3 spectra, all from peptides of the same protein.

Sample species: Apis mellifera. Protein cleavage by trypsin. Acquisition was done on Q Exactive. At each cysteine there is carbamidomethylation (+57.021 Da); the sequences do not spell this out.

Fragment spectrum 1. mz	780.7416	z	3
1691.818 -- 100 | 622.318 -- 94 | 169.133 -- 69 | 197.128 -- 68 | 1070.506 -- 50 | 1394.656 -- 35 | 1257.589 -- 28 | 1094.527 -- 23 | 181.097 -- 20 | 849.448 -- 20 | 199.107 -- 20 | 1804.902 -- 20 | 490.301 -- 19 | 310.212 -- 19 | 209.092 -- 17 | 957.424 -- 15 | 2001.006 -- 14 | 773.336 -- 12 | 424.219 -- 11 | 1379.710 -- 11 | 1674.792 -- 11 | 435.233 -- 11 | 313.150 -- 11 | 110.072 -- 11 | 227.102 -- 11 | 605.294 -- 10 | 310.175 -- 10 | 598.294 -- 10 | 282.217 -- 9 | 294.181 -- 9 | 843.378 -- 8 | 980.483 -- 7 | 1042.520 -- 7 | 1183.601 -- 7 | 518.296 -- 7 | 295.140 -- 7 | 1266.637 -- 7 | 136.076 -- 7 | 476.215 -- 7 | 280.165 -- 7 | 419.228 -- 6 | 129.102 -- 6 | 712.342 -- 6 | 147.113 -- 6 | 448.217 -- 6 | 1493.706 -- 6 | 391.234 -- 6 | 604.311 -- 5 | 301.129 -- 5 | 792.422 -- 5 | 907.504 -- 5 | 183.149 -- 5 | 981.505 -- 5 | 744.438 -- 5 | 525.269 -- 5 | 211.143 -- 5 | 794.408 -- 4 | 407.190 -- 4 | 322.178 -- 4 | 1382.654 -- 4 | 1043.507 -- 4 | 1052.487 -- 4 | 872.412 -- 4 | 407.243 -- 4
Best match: EPIPVIPTVHYNMGGIPTNYK - 0.99
Matched peaks: y(1) 147.11; y(2) 310.18; y(3) 424.22; y(4) 525.27; y(5) 622.32; y(7) 792.42; y(8) 849.45; y(9) 980.48; y(10) 1094.53; y(11) 1257.59; y(12) 1394.66; y(13) 1493.71; y(15) 1691.82; y(16) 1804.90; y(18) 2001.01; b(2) 227.10; y(1)-H2O 129.10; y(3)-NH3 407.19; y(5)-H2O 604.31; y(5)-NH3 605.29; y(15)-NH3 1674.79; b(2)-H2O 209.09; b(3)-H2O 322.18; b(4)-H2O 419.23; b(5)-H2O 518.30; b(15)-H2O++ 794.41; a(2) 199.11; PV-CO internal 169.13; PI-CO internal 183.15; PV internal 197.13; PI internal 211.14; PTN-H2O internal 295.14; HY internal 301.13; IPV internal 310.21; PTN internal 313.15; PTVH internal 435.23; PTNY internal 476.22; PTVHY internal 598.29; PTVHYN internal 712.34; imm(H) 110.07; imm(Y) 136.08

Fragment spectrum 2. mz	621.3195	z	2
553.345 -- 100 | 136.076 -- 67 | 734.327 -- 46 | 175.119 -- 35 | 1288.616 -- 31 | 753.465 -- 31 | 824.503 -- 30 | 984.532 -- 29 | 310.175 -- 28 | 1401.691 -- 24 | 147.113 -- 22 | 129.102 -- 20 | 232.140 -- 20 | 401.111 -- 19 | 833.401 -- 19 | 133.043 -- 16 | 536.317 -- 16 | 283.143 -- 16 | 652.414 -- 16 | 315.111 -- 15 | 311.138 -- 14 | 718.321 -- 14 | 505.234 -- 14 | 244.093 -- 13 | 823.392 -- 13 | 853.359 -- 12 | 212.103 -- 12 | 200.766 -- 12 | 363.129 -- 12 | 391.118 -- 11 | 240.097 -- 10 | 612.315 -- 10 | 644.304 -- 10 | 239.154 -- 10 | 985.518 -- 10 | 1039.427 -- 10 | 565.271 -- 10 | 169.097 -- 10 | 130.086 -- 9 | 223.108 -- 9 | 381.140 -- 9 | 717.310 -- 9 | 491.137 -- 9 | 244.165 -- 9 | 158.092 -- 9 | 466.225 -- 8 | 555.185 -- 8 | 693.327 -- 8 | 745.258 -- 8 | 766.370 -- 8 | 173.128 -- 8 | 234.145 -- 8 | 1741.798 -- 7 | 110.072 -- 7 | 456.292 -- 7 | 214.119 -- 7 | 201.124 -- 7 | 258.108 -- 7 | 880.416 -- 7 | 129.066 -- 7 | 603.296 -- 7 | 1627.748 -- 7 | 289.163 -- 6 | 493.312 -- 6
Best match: QECATVPPAIR - 0.99
Matched peaks: y(1) 175.12; y(4) 456.29; y(5) 553.35; y(6) 652.41; y(7) 753.47; y(8) 824.50; y(9) 984.53; b(2) 258.11; y(1)-NH3 158.09; y(5)-NH3 536.32; b(2)-H2O 240.10; b(3)-NH3 401.11; precursor-H2O++ 612.32; imm(C(cam)) 133.04

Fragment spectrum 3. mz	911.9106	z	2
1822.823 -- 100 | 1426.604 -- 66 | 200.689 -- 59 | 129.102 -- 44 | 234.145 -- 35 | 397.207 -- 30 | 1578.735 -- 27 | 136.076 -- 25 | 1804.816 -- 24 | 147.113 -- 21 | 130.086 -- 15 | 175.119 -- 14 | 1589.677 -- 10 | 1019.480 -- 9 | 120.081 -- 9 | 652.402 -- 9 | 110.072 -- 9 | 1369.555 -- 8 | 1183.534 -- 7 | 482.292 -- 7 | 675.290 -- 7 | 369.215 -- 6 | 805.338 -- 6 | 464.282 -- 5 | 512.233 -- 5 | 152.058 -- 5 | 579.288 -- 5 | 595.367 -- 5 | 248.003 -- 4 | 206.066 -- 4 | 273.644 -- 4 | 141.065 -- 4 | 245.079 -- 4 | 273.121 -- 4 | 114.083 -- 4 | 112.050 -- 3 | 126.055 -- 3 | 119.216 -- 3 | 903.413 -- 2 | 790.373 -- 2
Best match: EDFKDRIDEYDYSK - 0.99
Matched peaks: y(1) 147.11; y(2) 234.15; y(3) 397.21; y(4) 512.23; y(5) 675.29; y(12) 1578.74; b(2) 245.08; b(8) 1019.48; b(11) 1426.60; b(12) 1589.68; y(1)-H2O 129.10; y(1)-NH3 130.09; precursor-NH3++ 903.41; precursor 1822.82; imm(F) 120.08; imm(Y) 136.08

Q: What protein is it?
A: Succinate dehydrogenase [ubiquinone] flavoprotein subunit, mitochondrial (LOC550667, A0A7M7R990).

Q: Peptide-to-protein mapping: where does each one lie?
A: EPIPVIPTVHYNMGGIPTNYK (395-415), EDFKDRIDEYDYSK (592-605), QECATVPPAIR (649-659).

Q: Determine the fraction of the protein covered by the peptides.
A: That is 46 of 661 residues, so 7%.